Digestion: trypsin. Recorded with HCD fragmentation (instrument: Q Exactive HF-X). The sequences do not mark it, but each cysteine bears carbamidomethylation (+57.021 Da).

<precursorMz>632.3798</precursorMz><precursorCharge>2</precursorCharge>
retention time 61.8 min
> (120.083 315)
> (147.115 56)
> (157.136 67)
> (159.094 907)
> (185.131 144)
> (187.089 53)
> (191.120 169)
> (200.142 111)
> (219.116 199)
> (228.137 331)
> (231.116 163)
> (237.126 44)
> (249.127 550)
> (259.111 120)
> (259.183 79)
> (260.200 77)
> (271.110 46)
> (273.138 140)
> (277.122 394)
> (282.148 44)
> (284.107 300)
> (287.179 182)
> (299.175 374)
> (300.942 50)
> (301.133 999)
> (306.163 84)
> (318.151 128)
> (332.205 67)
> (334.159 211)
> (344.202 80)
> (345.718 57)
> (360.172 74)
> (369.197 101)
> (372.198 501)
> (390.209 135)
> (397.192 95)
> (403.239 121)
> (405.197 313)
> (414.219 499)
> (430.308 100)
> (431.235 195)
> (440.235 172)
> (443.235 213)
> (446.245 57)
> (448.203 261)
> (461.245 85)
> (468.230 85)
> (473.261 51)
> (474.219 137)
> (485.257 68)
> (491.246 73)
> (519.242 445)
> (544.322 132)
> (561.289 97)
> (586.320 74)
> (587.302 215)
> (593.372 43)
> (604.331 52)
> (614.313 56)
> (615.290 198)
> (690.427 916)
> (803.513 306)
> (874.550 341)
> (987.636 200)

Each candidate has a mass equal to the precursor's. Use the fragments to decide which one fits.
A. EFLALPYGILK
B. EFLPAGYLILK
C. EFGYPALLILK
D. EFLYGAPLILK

The answer is EFLALPYGILK, option A. Matched b and y ions by option: 12 for A, 6 for B, 4 for C and 6 for D.

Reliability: confident
Peak labels: 690.427 y6, 249.127 a2, 372.198 b3-H2O, 277.122 b2, 874.550 y8, 120.083 F immonium, 803.513 y7, 443.235 b4-H2O, 987.636 y9, 431.235 internal-LPYG, 390.209 b3, 544.322 internal-PYGIL, 318.151 internal-PYG, 259.111 b2-H2O, 430.308 y4, 461.245 b4, 260.200 y2, 345.718 y6++, 147.115 y1, 593.372 y5